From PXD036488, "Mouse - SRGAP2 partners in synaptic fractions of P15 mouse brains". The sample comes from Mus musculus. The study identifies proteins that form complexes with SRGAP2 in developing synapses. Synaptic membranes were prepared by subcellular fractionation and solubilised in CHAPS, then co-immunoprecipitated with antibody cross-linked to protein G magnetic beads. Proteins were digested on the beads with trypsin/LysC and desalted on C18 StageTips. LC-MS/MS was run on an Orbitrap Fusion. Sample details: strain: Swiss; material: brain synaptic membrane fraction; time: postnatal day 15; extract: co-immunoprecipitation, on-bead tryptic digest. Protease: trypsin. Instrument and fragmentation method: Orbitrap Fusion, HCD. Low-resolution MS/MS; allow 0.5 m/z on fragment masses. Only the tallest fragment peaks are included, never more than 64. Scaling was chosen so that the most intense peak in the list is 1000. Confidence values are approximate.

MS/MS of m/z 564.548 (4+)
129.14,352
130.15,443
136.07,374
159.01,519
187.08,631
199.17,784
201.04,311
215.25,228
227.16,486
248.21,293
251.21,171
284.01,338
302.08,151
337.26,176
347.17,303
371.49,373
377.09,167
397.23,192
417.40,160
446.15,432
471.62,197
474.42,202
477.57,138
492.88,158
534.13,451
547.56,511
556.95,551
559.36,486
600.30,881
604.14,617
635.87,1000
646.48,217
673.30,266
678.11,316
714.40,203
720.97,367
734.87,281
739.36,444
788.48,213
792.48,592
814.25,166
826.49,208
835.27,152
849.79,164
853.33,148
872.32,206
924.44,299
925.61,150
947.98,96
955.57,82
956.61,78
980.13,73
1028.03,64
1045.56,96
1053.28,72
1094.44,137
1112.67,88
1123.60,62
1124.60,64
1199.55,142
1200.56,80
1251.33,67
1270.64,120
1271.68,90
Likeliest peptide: LLVDWSTGIASGMNYLHLHK
How sure: firm, 99%
Could also be: none
Mods: none | Elemental formula: C103H159N27O28S | Calculated mass: 2254.1569 Da | Backbone bonds with an ion: 10 of 19 | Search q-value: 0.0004 | From protein: Mitogen-activated protein kinase kinase kinase 13 (Map3k13, Q1HKZ5) | Protein positions: 254-273 | Organism: Mus musculus | Order not shown by the fragments: V3-T7, G12-M13, N14-L16, H19-K20
Labelled peaks: 635.87: y11++, 600.30: y10++, 199.17: a2+ or y3++, 792.48: y6-H2O+, 556.95: y9++, 159.01: immonium W, 227.16: b2+, 534.13: y4+, 136.07: immonium Y, 720.97: y13++, 129.14: y1-H2O+, 284.01: y2+, 924.44: y7+, 872.32: b8+, 714.40: b6+ or b14-H2O++, 397.23: y3+, 925.61: y7+ iso1, 1199.55: y10+, 1094.44: y9-H2O+, 1270.64: y11+, 1271.68: y11+ iso1, 1112.67: y9+